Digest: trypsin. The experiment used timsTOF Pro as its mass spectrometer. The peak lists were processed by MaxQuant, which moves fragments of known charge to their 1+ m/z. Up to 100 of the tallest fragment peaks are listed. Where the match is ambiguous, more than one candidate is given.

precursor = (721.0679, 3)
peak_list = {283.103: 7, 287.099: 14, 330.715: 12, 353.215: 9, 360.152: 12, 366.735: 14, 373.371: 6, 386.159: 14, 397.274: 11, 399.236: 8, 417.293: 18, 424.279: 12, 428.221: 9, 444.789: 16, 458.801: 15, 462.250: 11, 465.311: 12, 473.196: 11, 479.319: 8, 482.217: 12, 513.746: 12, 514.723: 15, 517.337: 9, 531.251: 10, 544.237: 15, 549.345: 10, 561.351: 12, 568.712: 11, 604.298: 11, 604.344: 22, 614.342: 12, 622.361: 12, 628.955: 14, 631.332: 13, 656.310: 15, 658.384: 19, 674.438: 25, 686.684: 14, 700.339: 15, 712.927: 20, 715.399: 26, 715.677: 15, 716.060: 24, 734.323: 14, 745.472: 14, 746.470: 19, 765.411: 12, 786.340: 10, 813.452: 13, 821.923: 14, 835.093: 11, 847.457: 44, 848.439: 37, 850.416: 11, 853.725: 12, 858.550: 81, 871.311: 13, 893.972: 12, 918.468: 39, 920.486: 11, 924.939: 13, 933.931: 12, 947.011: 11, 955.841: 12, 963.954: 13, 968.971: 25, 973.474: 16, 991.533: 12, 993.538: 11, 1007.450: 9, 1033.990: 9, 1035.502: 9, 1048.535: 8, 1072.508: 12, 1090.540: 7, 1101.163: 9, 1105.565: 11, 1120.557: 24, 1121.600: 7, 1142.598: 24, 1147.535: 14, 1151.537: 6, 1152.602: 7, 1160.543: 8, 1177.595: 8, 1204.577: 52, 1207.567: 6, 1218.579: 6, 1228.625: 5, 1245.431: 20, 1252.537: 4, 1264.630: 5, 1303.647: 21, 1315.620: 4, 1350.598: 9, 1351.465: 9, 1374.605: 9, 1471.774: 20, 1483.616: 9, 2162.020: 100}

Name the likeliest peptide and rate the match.
HKVPVIALVGNDAGWTQISR
Conf.: secure

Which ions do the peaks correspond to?
b8 858.550
y11 1204.577
y7 847.457
y8 918.468
parent-NH3^3 715.399
b6 674.438
y5 604.344
y12 1303.647
y13-NH3^2 700.339
y10 1147.535
internal GND 287.099
b7 745.472
b5 561.351
b17^2 893.972
b12^2 622.361
b9^2 479.319

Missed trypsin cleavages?
1 missed: after K2.

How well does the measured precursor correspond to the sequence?
Theoretical m/z 721.0674; mass error +0.7 ppm.